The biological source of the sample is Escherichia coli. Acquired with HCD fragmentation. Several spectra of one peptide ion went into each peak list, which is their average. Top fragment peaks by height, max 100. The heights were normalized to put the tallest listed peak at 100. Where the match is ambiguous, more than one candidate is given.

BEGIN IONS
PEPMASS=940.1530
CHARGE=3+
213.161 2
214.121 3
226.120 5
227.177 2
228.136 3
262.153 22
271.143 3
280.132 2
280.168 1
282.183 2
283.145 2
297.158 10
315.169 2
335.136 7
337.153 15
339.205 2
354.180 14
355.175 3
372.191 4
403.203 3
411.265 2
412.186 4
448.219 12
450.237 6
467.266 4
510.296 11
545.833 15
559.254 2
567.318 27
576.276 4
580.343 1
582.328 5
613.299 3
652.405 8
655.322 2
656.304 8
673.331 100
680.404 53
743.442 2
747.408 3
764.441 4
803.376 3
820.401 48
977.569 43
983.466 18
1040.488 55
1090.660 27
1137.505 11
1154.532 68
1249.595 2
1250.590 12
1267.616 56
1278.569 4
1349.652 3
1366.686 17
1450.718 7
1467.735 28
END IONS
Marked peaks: 262.153 = y2 +SR, 448.219 = y4 +GE, 576.276 = y5 +Q, 673.331 = y6 +P, 820.401 = y7 +F, 983.466 = y8 +Y, 1040.488 = y9 +G, 1154.532 = y10 +N, 1267.616 = y11 +I, 1366.686 = y12 +V, 1467.735 = y13 +T, 227.177 = b2 +II, 559.254 = y5-NH3, 280.132 = y5-NH3++, 655.322 = y6-H2O, 656.304 = y6-NH3, 803.376 = y7-NH3, 1137.505 = y10-NH3, 1249.595 = y11-H2O, 1250.590 = y11-NH3, 1349.652 = y12-NH3, 1450.718 = y13-NH3, 510.296 = b5-CH4SO, 213.161 = int. VI, 214.121 = int. NV, 226.120 = int. PQ, 228.136 = int. IN, 271.143 = int. GNV, 283.145 = int. PQG, 297.158 = int. NVT-H2O, 315.169 = int. NVT, 335.136 = int. NGY, 372.191 = int. GNVT, 412.186 = int. PQGE, 582.328 = int. PLGNVT
Putative IDs:
  IIM(+15.99)AEIPSPLGNVTVINGYFPQGESR: 90%
Modifications: oxidation on M3; Formula: C126H200N32O39S; Monoisotopic mass: 2817.4371 Da; Backbone bonds with an ion: 12 of 25; Residues whose order the peaks leave open: M3-V13, G23-E24, S25-R26